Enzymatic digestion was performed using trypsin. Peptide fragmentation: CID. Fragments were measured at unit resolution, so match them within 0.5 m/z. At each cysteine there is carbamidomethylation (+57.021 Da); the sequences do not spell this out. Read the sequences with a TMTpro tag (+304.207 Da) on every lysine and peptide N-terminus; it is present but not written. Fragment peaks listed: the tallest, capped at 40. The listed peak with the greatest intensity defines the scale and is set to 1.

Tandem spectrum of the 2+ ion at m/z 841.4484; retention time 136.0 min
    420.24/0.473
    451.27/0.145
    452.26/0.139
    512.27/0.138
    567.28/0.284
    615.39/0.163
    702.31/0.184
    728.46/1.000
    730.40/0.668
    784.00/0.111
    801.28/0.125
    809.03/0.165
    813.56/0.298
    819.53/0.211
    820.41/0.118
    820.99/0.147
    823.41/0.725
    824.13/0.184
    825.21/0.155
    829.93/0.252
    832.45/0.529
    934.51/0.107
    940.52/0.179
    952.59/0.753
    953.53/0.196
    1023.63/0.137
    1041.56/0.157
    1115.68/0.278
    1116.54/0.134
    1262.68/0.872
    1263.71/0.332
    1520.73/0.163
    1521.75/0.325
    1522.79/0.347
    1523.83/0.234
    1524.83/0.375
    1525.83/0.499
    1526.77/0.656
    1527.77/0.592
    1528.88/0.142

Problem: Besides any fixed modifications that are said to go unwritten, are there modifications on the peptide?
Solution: None to report.

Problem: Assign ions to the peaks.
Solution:
* 1262.68 = y_10
* 952.59 = y_8
* 730.40 = b_3
* 832.45 = p-18^2
* 420.24 = b_1
* 1263.71 = y_10 iso1
* 567.28 = b_2
* 1115.68 = y_9
* 953.53 = y_8 iso1
* 702.31 = a_3
* 940.52 = b_5
* 1041.56 = b_6
* 1023.63 = b_6-18
* 1116.54 = y_9 iso1
* 934.51 = y_8-18

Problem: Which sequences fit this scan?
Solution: DFYPLTFFTAR
Probability correct: 99%

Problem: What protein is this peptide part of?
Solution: Probable helicase with zinc finger domain (HELZ, P42694), residues 896 to 906.

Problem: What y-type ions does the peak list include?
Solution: y8, y9 and y10.